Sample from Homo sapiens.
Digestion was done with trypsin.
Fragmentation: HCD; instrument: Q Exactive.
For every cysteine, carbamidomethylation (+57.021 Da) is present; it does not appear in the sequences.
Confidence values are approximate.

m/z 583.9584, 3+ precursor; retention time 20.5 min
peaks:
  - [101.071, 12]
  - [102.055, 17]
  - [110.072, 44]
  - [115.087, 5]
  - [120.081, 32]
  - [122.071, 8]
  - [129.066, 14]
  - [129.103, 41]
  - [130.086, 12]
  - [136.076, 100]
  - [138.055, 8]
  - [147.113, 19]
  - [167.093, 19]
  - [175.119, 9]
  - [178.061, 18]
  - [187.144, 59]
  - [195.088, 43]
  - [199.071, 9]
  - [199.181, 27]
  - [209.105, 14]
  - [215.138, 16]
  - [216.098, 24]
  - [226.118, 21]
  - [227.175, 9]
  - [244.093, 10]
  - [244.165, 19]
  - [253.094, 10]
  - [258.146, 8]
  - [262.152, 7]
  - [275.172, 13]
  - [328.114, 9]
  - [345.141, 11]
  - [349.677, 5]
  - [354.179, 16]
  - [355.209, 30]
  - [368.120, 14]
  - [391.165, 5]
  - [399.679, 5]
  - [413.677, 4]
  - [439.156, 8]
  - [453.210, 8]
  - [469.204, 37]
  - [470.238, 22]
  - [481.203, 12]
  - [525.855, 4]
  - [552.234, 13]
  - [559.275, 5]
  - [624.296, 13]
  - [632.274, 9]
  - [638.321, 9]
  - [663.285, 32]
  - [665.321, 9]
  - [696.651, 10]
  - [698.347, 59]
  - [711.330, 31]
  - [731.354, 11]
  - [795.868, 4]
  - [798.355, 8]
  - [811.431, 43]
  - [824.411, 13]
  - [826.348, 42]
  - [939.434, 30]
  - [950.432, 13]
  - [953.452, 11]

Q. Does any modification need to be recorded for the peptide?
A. No, nothing to report.

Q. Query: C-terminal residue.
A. K = lysine.

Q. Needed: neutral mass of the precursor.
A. Computed: 1748.853 Da. Method: (m/z − 1.00728) × 3.

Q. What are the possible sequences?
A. GHPQQDYLIIDDHAK [99%]

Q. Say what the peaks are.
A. 101.071 immonium Q, 110.072 immonium H, 129.103 y1-H2O, 130.086 y1-NH3, 136.076 immonium Y, 147.113 y1, 167.093 a2, 195.088 b2, 199.181 int. LI-CO, 209.105 int. HA, 216.098 int. QD-CO, 226.118 int. PQ, 227.175 int. LI, 244.093 int. QD, 253.094 int. DH, 349.677 y6(2+), 354.179 int. PQQ, 355.209 y3, 368.120 int. DDH, 413.677 b7(2+), 439.156 int. DDHA, 453.210 y4-NH3, 469.204 int. PQQD, 470.238 y4, 481.203 int. IDDH, 663.285 b6, 698.347 y6, 798.355 a7, 811.431 y7, 826.348 b7, 939.434 b8

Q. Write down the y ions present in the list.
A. y1, y3, y4, y6 and y7.

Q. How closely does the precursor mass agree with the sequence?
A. Using the theoretical m/z of 583.9567, one obtains an error of +3.0 ppm.